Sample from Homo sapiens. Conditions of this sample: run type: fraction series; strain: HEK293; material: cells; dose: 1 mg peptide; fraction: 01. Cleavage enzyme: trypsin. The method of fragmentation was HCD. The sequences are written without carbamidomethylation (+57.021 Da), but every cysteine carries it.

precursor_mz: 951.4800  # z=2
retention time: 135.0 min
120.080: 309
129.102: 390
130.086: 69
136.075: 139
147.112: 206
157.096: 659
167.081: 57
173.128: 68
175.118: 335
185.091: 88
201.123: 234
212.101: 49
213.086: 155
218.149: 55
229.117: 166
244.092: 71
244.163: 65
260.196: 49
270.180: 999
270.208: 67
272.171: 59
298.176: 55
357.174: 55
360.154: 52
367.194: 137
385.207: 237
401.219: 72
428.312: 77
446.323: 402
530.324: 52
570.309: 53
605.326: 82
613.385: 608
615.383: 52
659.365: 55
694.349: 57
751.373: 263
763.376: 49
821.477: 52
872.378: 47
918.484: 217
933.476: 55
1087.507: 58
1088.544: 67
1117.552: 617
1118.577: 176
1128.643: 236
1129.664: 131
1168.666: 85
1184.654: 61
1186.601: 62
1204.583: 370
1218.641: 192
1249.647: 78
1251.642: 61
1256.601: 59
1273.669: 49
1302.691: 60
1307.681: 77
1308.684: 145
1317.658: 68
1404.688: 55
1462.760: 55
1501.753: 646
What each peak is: 147.112 y(1) +K, 530.324 y(5), 659.365 y(6) +E, 1117.552 y(10), 1204.583 y(11) +S, 1317.658 y(12) +L, 1404.688 y(13) +S, 1501.753 y(14) +P, 751.373 y(14)++, 157.096 b(1) +[+43.0058]-I, 270.180 b(2) +L, 401.219 b(3) +M, 130.086 y(1)-NH3, 694.349 y(13)-NH3++, 129.102 a(1), 167.081 internal-PS-H2O, 173.128 internal-SL-CO, 185.091 internal-PS, 201.123 internal-SL, 298.176 internal-PSL, 385.207 internal-PSLS
Best candidate: [+43.0058]-ILMPSLSPTMEEGNIVK (90%)
Theoretical neutral mass: 1900.9638 Da
Error: -9.7 ppm
Share of listed intensity explained: 51%
Species: Homo sapiens
Observed mass: 1900.945 Da